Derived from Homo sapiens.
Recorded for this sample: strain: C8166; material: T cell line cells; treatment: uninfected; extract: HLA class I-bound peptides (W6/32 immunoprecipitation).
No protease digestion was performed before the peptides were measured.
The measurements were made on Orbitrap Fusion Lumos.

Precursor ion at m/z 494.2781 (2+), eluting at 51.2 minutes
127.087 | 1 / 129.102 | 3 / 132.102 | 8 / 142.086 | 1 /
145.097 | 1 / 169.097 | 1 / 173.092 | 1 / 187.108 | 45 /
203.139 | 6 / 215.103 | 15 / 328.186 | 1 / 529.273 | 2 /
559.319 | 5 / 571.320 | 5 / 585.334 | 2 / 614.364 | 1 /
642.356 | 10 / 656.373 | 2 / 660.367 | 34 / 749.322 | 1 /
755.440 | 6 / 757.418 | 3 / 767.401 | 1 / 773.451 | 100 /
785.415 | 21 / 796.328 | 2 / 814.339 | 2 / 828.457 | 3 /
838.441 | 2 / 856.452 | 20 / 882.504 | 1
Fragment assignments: 773.451 [y7], 187.108 [a2], 660.367 [y6], 785.415 [b7], 856.452 [b8], 215.103 [b2], 642.356 [y6-H2O], 132.102 [y1], 755.440 [y7-H2O], 203.139 [y2], 559.319 [y5], 828.457 [a8], 757.418 [a7], 838.441 [b8-H2O], 585.334 [b5], 656.373 [b6], 328.186 [b3], 767.401 [b7-H2O]
Best match: DVLTRAEAL
Match confidence: very strong, 99%
Mods: none; Calculated monoisotopic mass: 986.5397 Da; Precursor mass error: +2.0 ppm; Matched intensity: 93%; Bond coverage: 7 of 8; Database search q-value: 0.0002; Source protein: TBC1 domain family member 17 (TBC1D17, Q9HA65); Location: 566-574; Precursor neutral mass: 986.542 Da